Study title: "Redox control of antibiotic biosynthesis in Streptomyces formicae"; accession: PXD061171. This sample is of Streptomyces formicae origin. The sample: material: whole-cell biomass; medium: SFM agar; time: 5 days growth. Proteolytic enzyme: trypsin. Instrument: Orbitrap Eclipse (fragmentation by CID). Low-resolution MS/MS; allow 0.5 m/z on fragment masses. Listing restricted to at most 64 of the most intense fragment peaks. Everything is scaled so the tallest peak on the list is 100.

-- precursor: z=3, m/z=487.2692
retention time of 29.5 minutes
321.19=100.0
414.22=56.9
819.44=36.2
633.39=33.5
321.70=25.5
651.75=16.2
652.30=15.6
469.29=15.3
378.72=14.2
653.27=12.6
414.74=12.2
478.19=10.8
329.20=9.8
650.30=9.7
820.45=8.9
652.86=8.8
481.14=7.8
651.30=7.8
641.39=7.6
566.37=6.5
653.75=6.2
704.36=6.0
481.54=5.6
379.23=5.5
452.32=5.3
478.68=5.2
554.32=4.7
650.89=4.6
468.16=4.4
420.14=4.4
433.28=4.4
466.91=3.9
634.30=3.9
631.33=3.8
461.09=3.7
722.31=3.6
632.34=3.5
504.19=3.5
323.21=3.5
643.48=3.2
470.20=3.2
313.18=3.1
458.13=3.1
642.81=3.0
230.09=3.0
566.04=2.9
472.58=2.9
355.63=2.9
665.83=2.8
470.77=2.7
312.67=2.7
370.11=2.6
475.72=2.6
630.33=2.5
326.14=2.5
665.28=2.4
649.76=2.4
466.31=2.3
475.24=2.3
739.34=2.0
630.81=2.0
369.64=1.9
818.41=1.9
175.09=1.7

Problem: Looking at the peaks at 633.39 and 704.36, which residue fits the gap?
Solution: Spacing 70.97 -> alanine (A), residue mass 71.04.

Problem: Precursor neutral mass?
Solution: In daltons, 1458.786, from (m/z − 1.00728) × 3.

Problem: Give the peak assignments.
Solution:
175.09	y1 +R
329.20	y3 +PG
641.39	y6 +GVR
321.19	y6^2
378.72	y7^2 +D
414.22	y8^2 +A
433.28	b1 +[TMTpro]-Q
633.39	b3 +AE
704.36	b4 +A
819.44	b5 +D
643.48	b10^2
820.45	b5 isotope

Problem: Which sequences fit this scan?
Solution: [TMTpro]-QAEADGVRPGR (firm)

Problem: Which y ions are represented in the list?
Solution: y1, y3, y6, y7 and y8.

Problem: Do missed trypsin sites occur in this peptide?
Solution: None.

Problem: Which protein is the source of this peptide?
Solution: Putative DNA-binding protein (KY5_5984c, A0A291QHC9), residues 337 to 347 (not unique: other genes encoding it, 1).